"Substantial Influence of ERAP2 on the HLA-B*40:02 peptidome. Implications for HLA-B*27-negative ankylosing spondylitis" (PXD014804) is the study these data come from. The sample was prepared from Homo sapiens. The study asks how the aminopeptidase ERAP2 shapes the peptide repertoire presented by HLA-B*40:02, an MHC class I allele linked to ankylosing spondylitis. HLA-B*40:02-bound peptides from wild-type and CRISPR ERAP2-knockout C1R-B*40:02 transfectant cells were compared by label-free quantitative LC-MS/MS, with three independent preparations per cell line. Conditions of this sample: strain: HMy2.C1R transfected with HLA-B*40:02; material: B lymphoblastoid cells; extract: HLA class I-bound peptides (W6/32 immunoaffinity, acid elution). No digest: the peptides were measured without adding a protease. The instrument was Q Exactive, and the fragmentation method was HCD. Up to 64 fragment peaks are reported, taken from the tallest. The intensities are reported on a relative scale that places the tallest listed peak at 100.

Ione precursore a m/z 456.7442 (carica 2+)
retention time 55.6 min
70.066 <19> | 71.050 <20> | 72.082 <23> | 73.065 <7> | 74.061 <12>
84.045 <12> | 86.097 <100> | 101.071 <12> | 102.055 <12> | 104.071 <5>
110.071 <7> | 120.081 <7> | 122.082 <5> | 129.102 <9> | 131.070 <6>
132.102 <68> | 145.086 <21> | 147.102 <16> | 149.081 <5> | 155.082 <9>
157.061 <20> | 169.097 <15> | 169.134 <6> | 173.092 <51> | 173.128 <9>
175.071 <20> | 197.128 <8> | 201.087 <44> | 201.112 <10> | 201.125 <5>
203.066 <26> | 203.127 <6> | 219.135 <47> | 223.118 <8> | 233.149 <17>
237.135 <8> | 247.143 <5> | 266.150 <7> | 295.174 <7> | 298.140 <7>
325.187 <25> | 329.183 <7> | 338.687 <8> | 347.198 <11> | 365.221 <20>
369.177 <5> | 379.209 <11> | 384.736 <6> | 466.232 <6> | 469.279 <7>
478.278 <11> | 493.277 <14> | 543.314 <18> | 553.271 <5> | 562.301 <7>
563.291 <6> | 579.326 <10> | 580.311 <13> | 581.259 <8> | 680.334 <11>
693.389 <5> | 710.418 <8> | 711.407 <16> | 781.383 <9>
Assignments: 72.08: V immonium, 74.06: T immonium, 84.05: Q-NH3 immonium, 86.10: L/I immonium, 101.07: Q immonium, 110.07: H immonium, 132.10: y1, 175.07: a2, 203.07: b2, 233.15: y2, 298.14: b3-H2O, 347.20: y6-NH3 2+, 379.21: int LQH, 469.28: y4, 478.28: int LQHV, 579.33: y5-H2O, 580.31: y5-NH3, 680.33: b6, 693.39: y6-NH3, 710.42: y6, 781.38: b7
Interpretation: SDLQHVTL [very strong]
PTMs: none
Formula: C39H65N11O14
Calculated monoisotopic mass: 911.4712 Da
Cleavages seen: 4 of 7
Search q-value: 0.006
Organism: Homo sapiens
Measured neutral mass: 911.474 Da
Order taken from the database: S1-D2, L3-Q4, H5-V6